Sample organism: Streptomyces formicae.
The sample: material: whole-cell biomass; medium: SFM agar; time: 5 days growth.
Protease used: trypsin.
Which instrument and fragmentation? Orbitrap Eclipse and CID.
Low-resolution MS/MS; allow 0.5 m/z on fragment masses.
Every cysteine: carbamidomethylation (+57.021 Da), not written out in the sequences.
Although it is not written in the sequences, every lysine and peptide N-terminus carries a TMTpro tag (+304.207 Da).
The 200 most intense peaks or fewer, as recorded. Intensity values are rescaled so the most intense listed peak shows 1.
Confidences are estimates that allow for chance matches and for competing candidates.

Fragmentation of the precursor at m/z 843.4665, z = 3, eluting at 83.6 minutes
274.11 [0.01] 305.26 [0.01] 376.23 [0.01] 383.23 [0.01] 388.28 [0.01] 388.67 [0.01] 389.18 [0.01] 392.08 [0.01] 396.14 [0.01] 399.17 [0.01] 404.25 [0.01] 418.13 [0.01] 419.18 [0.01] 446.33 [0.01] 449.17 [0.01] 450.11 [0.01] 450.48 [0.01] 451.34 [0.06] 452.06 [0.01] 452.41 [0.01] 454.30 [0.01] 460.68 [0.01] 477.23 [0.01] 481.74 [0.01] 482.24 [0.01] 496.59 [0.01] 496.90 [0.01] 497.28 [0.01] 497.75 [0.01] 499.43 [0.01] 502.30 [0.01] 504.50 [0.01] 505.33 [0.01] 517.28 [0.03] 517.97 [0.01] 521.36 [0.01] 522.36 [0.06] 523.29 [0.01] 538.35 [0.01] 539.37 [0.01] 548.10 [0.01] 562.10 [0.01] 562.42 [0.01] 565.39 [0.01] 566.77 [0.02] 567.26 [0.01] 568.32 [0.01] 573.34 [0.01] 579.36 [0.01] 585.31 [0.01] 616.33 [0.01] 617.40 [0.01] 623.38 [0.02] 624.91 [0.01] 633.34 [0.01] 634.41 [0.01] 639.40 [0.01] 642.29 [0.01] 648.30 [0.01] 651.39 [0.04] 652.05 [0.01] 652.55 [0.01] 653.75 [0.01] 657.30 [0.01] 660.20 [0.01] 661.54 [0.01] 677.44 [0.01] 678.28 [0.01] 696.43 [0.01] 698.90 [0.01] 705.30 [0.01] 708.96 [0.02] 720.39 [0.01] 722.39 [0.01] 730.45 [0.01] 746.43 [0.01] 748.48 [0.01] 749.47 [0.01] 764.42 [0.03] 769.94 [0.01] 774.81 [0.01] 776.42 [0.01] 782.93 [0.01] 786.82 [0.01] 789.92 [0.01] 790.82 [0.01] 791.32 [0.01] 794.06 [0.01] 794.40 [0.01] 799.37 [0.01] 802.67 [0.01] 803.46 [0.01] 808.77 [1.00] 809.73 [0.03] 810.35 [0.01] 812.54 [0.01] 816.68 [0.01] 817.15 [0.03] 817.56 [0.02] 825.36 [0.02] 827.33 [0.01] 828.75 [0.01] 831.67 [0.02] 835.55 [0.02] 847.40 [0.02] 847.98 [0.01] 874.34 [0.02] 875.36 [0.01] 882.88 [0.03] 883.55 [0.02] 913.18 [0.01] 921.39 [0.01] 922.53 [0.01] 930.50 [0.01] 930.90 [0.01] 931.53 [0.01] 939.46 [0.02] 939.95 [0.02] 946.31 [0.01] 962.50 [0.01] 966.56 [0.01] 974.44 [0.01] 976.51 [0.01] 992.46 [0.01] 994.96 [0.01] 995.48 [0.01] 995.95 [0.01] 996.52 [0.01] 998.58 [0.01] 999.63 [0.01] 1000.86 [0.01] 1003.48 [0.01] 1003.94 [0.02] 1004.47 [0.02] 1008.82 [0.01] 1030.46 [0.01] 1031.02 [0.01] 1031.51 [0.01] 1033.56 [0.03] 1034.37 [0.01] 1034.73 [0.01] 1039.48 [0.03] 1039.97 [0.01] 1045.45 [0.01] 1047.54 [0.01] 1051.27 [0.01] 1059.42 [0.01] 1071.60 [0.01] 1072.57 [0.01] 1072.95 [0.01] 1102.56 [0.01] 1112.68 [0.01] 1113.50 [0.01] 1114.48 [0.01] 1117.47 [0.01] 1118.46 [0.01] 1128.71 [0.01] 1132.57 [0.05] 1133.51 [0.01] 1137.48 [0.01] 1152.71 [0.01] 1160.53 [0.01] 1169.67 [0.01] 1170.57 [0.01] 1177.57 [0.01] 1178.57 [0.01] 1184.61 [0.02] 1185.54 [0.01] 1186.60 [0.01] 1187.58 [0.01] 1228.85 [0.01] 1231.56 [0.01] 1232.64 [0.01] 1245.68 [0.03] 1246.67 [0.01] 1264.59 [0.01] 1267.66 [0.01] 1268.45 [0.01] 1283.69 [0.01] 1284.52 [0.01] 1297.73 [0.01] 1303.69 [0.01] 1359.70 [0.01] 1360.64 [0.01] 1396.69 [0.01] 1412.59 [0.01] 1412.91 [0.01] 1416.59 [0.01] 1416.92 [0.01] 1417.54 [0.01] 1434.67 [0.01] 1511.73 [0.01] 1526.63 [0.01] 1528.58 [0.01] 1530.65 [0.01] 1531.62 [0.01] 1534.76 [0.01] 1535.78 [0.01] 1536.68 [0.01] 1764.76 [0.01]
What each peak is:
  451.34 y1
  522.36 y2
  651.39 y3
  764.42 y4
  1033.56 b8
  517.28 b8++
  1132.57 b9
  1245.68 b10
  882.88 b15++
  1039.48 b18++
  523.29 y2 13C
  1034.37 b8 13C
  1133.51 b9 13C
  1246.67 b10 13C
Interpretation: SLGDVDAAVINGNYALEAK
Est. probability: 0.99
Also possible: none in contention
PTMs: only the fixed ones
Explained intensity: 16%
Bonds covered: 7 of 18
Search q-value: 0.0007
Protein match: Lipoprotein (KY5_1344c, A0A291Q426)
Location: 197-215
Order not shown by the fragments: S1-A8, N11-A15